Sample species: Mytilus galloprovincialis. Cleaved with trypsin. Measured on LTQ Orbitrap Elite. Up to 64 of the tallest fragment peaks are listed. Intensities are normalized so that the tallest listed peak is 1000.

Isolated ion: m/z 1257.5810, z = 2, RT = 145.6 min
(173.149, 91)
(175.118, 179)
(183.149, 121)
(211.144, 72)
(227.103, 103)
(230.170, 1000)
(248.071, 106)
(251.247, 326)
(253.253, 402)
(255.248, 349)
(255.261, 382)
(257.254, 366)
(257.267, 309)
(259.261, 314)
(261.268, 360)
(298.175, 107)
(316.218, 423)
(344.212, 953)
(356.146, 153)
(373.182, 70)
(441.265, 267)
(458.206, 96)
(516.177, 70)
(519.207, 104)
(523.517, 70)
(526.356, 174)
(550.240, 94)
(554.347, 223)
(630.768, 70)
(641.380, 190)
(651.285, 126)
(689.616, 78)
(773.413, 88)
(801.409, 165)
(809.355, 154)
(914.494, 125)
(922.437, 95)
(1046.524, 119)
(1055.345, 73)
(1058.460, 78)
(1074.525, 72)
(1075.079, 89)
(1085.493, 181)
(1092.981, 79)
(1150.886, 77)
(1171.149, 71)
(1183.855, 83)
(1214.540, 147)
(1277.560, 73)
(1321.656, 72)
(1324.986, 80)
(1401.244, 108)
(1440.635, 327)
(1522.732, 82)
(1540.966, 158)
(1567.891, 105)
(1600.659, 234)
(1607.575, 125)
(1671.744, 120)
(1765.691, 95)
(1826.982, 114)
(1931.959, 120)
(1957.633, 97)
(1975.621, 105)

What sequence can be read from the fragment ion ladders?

Precursor at m/z 1257.5810 and 2+, hence neutral mass 2513.147 Da.

Take water plus a proton (19.018) as the start and read the y series from the C-terminus:
y1 175.118: +156.100 = R
y 550.240: +375.122 = a gap of unknown composition
y 651.285: +101.045 = T
y 809.355: +158.070 = a gap consistent with A + S, or G + T
y 922.437: +113.082 = L/I
y 1085.493: +163.056 = Y
y 1214.540: +129.047 = E
y 1440.635: +226.095 = a gap consistent with E + P
y 1600.659: +160.024 = C(+57.02)
Spacing between the final y ion and MH+: 913.50 = a gap of unknown composition

The b ions, taken from the N-terminus, build up from a proton (1.007):
b1 344.212: +343.205 = N with the terminal +229.16
b2 441.265: +97.053 = P
b3 554.347: +113.082 = L/I
b4 641.380: +87.033 = S
b5 801.409: +160.029 = C(+57.02)
b6 914.494: +113.085 = L/I
b7 1074.525: +160.031 = C(+57.02)

From these steps alone: [+229.1629]-NPLSC[+57.0215]LC[+57.0215][gap 226.095]EYL[gap 158.070]T[gap 375.122]R. I and L are not distinguished.

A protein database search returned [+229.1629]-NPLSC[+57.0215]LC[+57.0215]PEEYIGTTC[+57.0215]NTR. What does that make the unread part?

226.095 = PE (calculated 226.095)
158.070 = GT (calculated 158.069)
375.122 = C[+57.0215]NT (calculated 375.121)
Peptide mass: 2513.155 Da (calculated).

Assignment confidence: very strong, 99%
Identified fragments:
y1: 175.118
cleaved tag: 230.170
internal-PLS: 298.175
a1: 316.218
b1: 344.212
internal-PEE: 356.146
y3-NH3: 373.182
b2: 441.265
internal-PLSC[+57.0215]: 458.206
internal-C[+57.0215]PEE: 516.177
internal-PEEY: 519.207
a3: 526.356
y4: 550.240
b3: 554.347
b4: 641.380
y5: 651.285
a5: 773.413
b5: 801.409
y7: 809.355
b6: 914.494
y8: 922.437
a7: 1046.524
b7: 1074.525
y9: 1085.493
y10: 1214.540
y12: 1440.635
y13: 1600.659